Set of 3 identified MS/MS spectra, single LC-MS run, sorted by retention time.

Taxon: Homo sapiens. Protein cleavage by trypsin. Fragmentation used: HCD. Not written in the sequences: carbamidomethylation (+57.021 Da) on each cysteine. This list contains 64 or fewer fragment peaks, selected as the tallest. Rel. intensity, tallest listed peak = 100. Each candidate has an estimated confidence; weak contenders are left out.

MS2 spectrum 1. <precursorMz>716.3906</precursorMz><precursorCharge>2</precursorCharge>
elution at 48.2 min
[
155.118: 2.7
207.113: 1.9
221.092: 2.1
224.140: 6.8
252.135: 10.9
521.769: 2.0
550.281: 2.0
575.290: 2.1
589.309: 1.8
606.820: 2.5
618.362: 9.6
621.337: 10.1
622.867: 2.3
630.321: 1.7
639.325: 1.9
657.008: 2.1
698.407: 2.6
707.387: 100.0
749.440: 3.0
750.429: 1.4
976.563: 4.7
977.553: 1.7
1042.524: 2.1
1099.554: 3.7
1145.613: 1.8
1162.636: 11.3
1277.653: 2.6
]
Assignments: 621.34 = y5 | 749.44 = y6 | 976.56 = y8 | 1162.64 = y9 | 1145.61 = y9-17 | 252.14 = b2-18 | 707.39 = parent-18^2+
Ranking:
#1 (ac)-NLWNLKPFTTR - good, 90%
Chemical formula: C67H102N18O17 | Order taken from the database: N1-L2, N4-L5, P7-R11

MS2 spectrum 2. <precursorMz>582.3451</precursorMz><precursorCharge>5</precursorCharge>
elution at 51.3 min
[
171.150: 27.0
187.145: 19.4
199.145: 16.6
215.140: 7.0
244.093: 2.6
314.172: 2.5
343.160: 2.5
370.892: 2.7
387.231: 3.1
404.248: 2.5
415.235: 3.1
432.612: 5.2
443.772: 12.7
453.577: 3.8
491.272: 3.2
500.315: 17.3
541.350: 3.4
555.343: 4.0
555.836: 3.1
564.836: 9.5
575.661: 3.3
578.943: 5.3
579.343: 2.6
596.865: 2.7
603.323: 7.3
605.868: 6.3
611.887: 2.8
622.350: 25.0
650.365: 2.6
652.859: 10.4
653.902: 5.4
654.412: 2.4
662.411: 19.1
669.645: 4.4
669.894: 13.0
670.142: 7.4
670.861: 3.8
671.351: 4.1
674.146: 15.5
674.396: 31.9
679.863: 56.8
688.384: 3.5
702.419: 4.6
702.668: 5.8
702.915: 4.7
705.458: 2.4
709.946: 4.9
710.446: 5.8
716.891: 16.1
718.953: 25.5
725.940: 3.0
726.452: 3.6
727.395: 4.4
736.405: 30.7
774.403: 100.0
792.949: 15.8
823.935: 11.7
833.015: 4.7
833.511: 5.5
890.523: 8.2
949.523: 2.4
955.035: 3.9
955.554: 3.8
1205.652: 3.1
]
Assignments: 387.23 = y5^2+ | 443.77 = y6^2+ | 500.32 = y7^2+ | 564.84 = y8^2+ | 622.35 = y9^2+ | 415.24 = y9^3+ | 679.86 = y10^2+ | 453.58 = y10^3+ | 736.41 = y11^2+ | 491.27 = y11^3+ | 792.95 = y12^2+ | 215.14 = b2 | 555.34 = b9^2+ | 605.87 = b10^2+ | 404.25 = b10^3+ | 662.41 = b11^2+ | 718.95 = b12^2+ | 833.02 = b14^2+ | 890.52 = b15^2+ | 955.04 = b16^2+ | 555.84 = y8-18^2+ | 670.86 = y10-18^2+ | 671.35 = y10-17^2+ | 727.40 = y11-18^2+ | 596.87 = b10-18^2+ | 653.90 = b11-17^2+ | 709.95 = b12-18^2+ | 187.15 = a2 | 578.94 = parent-17^5+ | 710.45 = b12-18^2+ iso1 | 833.51 = b14^2+ iso1
Ranking:
#1 TLQLLRKQQTIILDDELIQWKRR - firm, 99%
Chemical formula: C130H223N39O36 | Order taken from the database: T1-L2, Q3-Q9, Q19-R23

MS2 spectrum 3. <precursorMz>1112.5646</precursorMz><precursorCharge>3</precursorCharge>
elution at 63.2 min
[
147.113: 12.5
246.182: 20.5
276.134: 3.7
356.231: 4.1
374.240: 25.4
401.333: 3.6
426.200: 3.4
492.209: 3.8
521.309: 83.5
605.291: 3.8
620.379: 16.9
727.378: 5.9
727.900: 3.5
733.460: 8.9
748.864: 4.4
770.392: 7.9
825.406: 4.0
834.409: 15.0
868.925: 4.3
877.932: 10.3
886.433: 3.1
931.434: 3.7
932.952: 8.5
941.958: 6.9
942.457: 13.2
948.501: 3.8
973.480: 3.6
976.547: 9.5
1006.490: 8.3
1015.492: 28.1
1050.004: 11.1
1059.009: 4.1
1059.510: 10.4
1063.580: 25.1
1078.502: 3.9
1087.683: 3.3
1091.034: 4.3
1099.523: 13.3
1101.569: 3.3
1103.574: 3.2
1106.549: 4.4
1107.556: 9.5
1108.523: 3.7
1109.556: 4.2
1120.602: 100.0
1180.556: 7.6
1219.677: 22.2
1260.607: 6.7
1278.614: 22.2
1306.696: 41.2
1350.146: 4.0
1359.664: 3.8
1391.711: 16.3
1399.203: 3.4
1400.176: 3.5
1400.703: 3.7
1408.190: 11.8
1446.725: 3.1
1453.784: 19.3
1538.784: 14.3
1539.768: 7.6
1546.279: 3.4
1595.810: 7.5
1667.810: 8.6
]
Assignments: 147.11 = y1 | 246.18 = y2 | 374.24 = y3 | 521.31 = y4 | 620.38 = y5 | 733.46 = y6 | 976.55 = y8 | 1063.58 = y9 | 1120.60 = y10 | 1219.68 = y11 | 1306.70 = y12 | 1453.78 = y13 | 727.38 = y13^2+ | 1446.73 = y25^2+ | 1539.77 = y27^2+ | 931.43 = b9 | 1078.50 = b10 | 1278.61 = b12 | 1391.71 = b13 | 1538.78 = b14 | 1667.81 = b15 | 834.41 = b15^2+ | 877.93 = b16^2+ | 941.96 = b17^2+ | 1015.49 = b18^2+ | 1059.01 = b19^2+ | 1108.52 = b20^2+ | 1180.56 = b22^2+ | 1408.19 = b26^2+ | 356.23 = y3-18 | 1103.57 = y10-17 | 1595.81 = y28-17^2+ | 426.20 = b5-18 | 1260.61 = b12-18 | 825.41 = b15-18^2+ | 868.93 = b16-18^2+ | 932.95 = b17-18^2+ | 1006.49 = b18-18^2+ | 1050.00 = b19-18^2+ | 1099.52 = b20-18^2+ | 1350.15 = b25-17^2+ | 1399.20 = b26-18^2+ | 1106.55 = parent-18^3+ | 276.13 = internal QF | 492.21 = internal FESQ | 942.46 = b17^2+ iso1
Ranking:
#1 GAESVTEEKFTVLFESQFSVGSNELVFQVK - firm, 99%
Chemical formula: C151H231N35O50 | Order taken from the database: G1-E3, S4-V5, T6-K9, T11-V12, N23-E24